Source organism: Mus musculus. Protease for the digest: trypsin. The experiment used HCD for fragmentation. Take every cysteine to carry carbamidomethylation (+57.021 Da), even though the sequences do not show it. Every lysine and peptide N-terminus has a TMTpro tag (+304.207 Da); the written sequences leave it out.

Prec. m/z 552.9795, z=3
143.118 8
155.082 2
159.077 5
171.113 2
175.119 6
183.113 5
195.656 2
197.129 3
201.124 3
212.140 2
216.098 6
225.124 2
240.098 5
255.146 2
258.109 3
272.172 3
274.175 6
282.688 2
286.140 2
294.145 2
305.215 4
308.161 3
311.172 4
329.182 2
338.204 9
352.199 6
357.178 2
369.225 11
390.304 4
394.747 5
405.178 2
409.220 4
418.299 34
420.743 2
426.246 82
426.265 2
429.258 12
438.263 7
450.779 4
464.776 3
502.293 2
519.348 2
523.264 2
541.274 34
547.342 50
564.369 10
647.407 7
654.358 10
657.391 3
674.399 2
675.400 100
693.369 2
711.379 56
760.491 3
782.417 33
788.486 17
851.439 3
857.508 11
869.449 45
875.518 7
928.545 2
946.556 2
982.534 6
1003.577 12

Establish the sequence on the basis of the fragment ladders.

For the precursor at m/z 552.9795 in charge state 3+, the neutral mass is 1655.917 Da.

Here is the y series, read from the C-terminus and starting from water plus a proton (19.018):
y1 175.119: +156.101 = R
y2 272.172: +97.053 = P
y3 369.225: +97.053 = P
y4 426.246: +57.021 = G
y5 541.274: +115.028 = D
y6 654.358: +113.084 = L/I
y7 711.379: +57.021 = G
y8 782.417: +71.038 = A
y9 869.449: +87.032 = S
y10 982.534: +113.085 = L/I
From the last y ion up to MH+: 674.39 = a gap, left open

The b series goes from the N-terminus, and its starting value is a proton (1.007):
b1 418.299: +417.292 = L/I with the terminal +304.21
b2 547.342: +129.043 = E
b3 675.400: +128.058 = Q
b4 788.486: +113.086 = L/I
b5 875.518: +87.032 = S
b6 946.556: +71.038 = A
b7 1003.577: +57.021 = G

The peptide assignment is LEQLSAGLDGPPR, for which the calculated mass is 1655.917 Da. The ladders do not distinguish L from I.

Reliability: almost certain, 99%
Ions assigned: y1 = 175.119; y2 = 272.172; y3 = 369.225; y4 = 426.246; y5 = 541.274; y6 = 654.358; y7 = 711.379; y8 = 782.417; y9 = 869.449; y10 = 982.534; b1 = 418.299; b2 = 547.342; b3 = 675.400; b4 = 788.486; b5 = 875.518; b6 = 946.556; b7 = 1003.577; y2-NH3 = 255.146; y3-NH3 = 352.199; y4-NH3 = 409.220; y5-H2O = 523.264; y7-H2O = 693.369; y9-H2O = 851.439; b3-H2O = 657.391; b5-H2O = 857.508; b6-H2O = 928.545; a1 = 390.304; a2 = 519.348; a3 = 647.407; a4 = 760.491; internal-GL-CO = 143.118; internal-GP = 155.082; internal-SA = 159.077; internal-GL = 171.113; internal-LS-H2O = 183.113; internal-LS = 201.124; internal-SAG = 216.098; internal-EQ-H2O = 240.098; internal-EQ = 258.109; internal-GLD = 286.140; internal-QLS-H2O = 311.172; internal-QLS = 329.182; internal-AGLD = 357.178; whole tag = 305.215